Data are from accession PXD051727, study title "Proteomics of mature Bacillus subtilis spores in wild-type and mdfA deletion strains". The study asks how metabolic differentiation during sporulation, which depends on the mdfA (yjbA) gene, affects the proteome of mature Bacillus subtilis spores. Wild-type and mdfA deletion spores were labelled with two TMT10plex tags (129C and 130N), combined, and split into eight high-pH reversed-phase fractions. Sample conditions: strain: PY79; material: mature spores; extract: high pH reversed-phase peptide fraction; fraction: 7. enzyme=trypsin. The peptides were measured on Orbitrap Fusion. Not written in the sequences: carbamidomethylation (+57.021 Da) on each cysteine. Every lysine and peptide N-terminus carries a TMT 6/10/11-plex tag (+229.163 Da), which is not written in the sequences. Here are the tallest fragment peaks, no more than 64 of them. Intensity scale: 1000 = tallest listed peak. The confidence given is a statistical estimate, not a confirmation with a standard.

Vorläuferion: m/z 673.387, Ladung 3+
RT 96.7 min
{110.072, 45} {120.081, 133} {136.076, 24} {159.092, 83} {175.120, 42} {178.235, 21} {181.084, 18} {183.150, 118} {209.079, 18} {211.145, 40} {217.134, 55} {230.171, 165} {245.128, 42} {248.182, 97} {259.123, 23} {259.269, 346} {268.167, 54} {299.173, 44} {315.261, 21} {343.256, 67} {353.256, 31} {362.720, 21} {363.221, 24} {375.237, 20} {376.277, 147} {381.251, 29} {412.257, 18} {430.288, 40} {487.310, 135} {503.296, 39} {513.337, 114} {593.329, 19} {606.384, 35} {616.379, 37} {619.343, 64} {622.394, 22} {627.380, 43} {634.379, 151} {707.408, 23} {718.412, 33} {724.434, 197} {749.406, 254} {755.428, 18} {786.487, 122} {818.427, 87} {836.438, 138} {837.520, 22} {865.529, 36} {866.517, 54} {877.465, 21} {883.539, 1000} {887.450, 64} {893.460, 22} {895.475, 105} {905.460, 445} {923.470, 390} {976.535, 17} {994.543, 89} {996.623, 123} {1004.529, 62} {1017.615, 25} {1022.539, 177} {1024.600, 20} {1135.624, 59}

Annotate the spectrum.
175.120 y1, 375.237 y3, 503.296 y4, 616.379 y5, 786.487 y7, 883.539 y8, 996.623 y9, 343.256 b1, 430.288 b2, 487.310 b3, 634.379 b4, 749.406 b5, 836.438 b6, 923.470 b7, 1022.539 b8, 1135.624 b9, 245.128 y2-NH3, 865.529 y8-H2O, 866.517 y8-NH3, 818.427 b6-H2O, 905.460 b7-H2O, 1004.529 b8-H2O, 315.261 a1, 606.384 a4, 895.475 a7, 994.543 a8, 183.150 int LP-CO, 211.145 int LP, 268.167 int PIG, 299.173 int GIQ, 381.251 int LPIG, 412.257 int IGIQ, 622.394 int PIGIQL, 120.081 Imm-F, 230.171 whole tag

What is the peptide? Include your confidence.
LSGFDSSVLPIGIQLSR
Match probability: 0.99

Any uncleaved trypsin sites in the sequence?
Missed cleavages: none.

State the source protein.
Putative teichuronic acid biosynthesis glycosyltransferase TuaC (tuaC, O32272), residues 182 to 198.